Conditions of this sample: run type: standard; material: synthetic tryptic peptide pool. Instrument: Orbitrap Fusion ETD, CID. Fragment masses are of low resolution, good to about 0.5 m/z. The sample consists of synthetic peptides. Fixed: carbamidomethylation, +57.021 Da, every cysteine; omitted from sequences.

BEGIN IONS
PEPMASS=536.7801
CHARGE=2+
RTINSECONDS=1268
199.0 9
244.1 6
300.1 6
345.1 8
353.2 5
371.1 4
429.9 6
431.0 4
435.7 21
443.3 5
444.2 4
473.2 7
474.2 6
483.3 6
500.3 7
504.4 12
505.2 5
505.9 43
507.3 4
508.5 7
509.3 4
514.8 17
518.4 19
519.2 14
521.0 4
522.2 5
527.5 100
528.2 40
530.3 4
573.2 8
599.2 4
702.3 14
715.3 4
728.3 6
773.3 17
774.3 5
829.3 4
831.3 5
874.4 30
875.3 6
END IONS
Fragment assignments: 244.1 is y2+ +PK, 345.1 is y3+ +T, 474.2 is y4+ +E, 573.2 is y5+ +V, 702.3 is y6+ +E, 773.3 is y7+ +A, 874.4 is y8+ +T, 473.2 is y9++ +A, 199.0 is b2+ +(+26.02)-TA, 300.1 is b3+ +T, 371.1 is b4+ +A, 500.3 is b5+ +E, 599.2 is b6+ +V, 728.3 is b7+ +E, 829.3 is b8+ +T, 353.2 is b4-H2O+, 527.5 is prec-H2O++, 774.3 is y7+ 13C, 875.3 is y8+ 13C
Top candidate: (+26.02)-TATAEVETPK
Certainty: moderate
Precursor neutral mass: 1071.546 Da